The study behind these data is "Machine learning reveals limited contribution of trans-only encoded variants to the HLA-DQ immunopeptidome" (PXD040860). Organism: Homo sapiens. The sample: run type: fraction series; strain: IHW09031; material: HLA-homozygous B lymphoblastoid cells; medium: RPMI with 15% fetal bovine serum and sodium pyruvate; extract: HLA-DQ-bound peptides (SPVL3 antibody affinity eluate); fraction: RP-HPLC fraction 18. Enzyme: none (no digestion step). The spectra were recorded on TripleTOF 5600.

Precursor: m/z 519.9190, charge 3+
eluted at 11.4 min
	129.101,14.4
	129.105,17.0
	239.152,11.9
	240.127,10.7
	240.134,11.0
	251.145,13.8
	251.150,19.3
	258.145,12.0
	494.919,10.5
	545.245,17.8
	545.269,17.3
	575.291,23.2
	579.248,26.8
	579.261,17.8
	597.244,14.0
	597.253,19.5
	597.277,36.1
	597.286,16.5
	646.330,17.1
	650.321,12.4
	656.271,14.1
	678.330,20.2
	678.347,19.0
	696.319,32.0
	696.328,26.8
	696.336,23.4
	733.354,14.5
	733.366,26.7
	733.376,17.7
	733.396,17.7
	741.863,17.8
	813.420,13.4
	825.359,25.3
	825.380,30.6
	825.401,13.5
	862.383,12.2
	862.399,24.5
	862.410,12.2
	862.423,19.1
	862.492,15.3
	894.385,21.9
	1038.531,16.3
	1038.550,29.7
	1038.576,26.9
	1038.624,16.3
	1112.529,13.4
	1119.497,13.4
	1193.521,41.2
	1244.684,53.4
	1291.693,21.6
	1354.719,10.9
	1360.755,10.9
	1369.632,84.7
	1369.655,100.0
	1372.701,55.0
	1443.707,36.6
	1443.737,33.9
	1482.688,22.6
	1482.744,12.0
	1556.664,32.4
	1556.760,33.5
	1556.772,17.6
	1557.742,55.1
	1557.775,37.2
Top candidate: IHGSDSVESAEKEIG [99%]
Modified residues: none
Chemical formula: C64H104N18O27
Monoisotopic mass: 1556.7318 Da
Precursor error: +2.1 ppm
Share of listed intensity explained: 29%
Backbone bonds with an ion: 9 of 14
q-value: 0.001
Protein match: Nucleoside diphosphate kinase A (NME1, P15531)
Fragment ions:
251.150 → b2
575.291 → y5
579.248 → b6-H2O
597.253 → b6
646.330 → y6
678.330 → b7-H2O
696.328 → b7
733.354 → b14-NH3²⁺
733.376 → y7
741.863 → b14²⁺
825.380 → b8
862.410 → y8
894.385 → b9-H2O
1112.529 → b11
1369.632 → b13
1482.688 → b14
1557.742 → precursor